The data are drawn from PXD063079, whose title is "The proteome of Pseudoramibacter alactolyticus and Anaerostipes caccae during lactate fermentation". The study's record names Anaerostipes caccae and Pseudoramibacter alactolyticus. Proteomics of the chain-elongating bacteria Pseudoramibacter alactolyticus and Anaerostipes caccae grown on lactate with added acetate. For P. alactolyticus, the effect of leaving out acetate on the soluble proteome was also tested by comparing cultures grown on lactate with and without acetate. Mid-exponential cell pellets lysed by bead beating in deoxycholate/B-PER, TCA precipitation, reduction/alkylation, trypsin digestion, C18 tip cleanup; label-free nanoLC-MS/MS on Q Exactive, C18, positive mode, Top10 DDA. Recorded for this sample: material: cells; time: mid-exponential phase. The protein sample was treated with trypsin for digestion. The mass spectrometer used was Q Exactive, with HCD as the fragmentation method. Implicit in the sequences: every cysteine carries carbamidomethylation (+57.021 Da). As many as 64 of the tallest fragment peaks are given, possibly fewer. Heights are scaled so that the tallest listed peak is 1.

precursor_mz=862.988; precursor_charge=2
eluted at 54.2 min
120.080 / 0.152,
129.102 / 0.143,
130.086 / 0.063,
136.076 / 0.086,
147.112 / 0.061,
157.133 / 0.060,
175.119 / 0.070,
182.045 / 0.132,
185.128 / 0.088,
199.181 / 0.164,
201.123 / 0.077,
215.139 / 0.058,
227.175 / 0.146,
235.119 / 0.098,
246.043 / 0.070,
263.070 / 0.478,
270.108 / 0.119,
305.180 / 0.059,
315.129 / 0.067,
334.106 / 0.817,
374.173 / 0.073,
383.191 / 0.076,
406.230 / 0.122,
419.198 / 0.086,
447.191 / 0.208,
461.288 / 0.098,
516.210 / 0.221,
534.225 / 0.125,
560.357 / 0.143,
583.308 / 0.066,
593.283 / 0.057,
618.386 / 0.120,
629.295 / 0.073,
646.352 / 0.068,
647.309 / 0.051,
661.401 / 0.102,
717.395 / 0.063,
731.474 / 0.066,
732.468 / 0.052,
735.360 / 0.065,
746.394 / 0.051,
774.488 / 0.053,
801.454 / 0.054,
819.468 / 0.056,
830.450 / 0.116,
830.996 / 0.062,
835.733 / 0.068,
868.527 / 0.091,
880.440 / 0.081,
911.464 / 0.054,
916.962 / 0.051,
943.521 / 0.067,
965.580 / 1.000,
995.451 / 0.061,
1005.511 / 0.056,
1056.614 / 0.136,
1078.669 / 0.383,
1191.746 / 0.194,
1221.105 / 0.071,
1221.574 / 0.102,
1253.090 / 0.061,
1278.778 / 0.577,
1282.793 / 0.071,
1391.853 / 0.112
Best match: DM[Oxidation]ALSILPHLLVTSAK (very high, 99%)
Modified residues: oxidation on M2; Molecular formula: C77H133N19O23S; Explained intensity: 73%
Fragment matches: y_9 965.580, b_3 334.106, y_12 1278.778, b_2 263.070, y_10 1078.669, b_5-H2O 516.210, b_4 447.191, y_11 1191.746, internal-IL-CO 199.181, internal-IL 227.175, y_1-H2O 129.102, internal-PHLLV 560.357, b_5 534.225, y_4 406.230, y_6 618.386, b_3-CH4SO 270.108, y_13 1391.853, internal-PHLLVT 661.401, internal-PH 235.119, internal-ILPH 461.288, y_8 868.527, internal-AL 185.128, a_4 419.198, y_2-NH3 201.123, b_4-CH4SO 383.191, b_6-H2O 629.295, b_6-CH4SO 583.308, y_7 731.474, y_1-NH3 130.086, y_1 147.112, internal-AL-CO 157.133, y_3 305.180, b_6 647.309